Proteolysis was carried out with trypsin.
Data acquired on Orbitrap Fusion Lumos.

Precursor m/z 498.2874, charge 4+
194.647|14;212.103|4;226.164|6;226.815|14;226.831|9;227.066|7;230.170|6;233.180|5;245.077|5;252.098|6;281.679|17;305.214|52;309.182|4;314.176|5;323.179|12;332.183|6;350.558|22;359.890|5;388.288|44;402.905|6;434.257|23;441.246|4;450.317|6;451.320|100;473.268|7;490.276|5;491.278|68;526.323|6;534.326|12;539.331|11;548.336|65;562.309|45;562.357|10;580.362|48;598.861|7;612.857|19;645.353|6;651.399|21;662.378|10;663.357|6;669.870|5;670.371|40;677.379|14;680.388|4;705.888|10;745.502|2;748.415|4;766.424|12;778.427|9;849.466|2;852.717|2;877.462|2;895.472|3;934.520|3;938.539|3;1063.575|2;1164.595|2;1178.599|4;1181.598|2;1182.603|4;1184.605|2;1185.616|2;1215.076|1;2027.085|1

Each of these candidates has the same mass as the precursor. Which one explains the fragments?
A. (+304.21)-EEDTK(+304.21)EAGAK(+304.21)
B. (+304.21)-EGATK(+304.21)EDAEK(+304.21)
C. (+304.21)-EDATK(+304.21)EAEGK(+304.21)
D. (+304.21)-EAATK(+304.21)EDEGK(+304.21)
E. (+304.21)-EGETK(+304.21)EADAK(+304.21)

(+304.21)-EGATK(+304.21)EDAEK(+304.21), option B. Matched b and y fragment ions: 3 for A, 14 for B, 4 for C, 4 for D and 5 for E.

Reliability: confident
Explained peaks: 226.164 (y1++) | 227.066 (internal ED-H2O) | 245.077 (internal ED) | 281.679 (y2-H2O++) | 305.214 (tag ion) | 434.257 (b1+) | 451.320 (y1+) | 473.268 (b2-H2O+) | 491.278 (b2+) | 539.331 (b5-H2O++) | 548.336 (b5++) | 562.309 (b3+) | 562.357 (y2-H2O+) | 580.362 (y2+) | 612.857 (b6++) | 645.353 (b4-H2O+) | 651.399 (y3+) | 663.357 (b4+) | 670.371 (b7++) | 677.379 (internal K(+304.21)ED) | 705.888 (b8++) | 748.415 (y4-H2O+) | 766.424 (y4+) | 778.427 (internal TK(+304.21)ED) | 877.462 (y5-H2O+) | 895.472 (y5+)